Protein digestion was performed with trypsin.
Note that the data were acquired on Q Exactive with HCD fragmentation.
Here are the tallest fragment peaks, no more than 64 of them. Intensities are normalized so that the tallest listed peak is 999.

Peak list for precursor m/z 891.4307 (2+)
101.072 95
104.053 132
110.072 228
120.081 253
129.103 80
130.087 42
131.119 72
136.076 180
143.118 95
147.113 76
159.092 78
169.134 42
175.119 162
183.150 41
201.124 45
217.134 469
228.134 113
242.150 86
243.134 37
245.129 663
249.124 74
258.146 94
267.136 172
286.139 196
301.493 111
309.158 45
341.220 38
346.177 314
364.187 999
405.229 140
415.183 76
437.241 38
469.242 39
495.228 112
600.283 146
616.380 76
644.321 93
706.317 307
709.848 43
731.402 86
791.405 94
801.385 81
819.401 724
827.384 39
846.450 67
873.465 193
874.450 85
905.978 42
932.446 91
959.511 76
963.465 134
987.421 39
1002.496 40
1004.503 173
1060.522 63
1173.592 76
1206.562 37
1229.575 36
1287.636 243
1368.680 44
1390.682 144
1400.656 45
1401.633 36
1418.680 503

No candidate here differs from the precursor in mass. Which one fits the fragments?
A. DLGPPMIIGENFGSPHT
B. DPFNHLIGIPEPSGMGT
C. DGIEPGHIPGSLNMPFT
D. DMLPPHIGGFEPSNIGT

Option C: DGIEPGHIPGSLNMPFT. b and y ion matches: 1 for A, 0 for B, 13 for C and 0 for D.

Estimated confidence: 99%
Explained peaks:
m/z 104.053: M immonium
m/z 110.072: H immonium
m/z 120.081: F immonium
m/z 201.124: internal SL
m/z 217.134: internal PF-28
m/z 228.134: internal LN
m/z 243.134: internal IE
m/z 245.129: internal PF
m/z 249.124: y2-18
m/z 258.146: a3
m/z 267.136: y2
m/z 286.139: b3
m/z 346.177: y3-18
m/z 364.187: y3
m/z 405.229: internal PGHI
m/z 415.183: b4
m/z 469.242: internal PGSLN
m/z 495.228: y4
m/z 600.283: internal PGSLNM
m/z 644.321: b13^2
m/z 706.317: b7
m/z 709.848: b14^2
m/z 791.405: a8
m/z 801.385: b8-18
m/z 819.401: b8
m/z 963.465: y9
m/z 1173.592: b12
m/z 1287.636: b13
m/z 1390.682: a14
m/z 1400.656: b14-18
m/z 1418.680: b14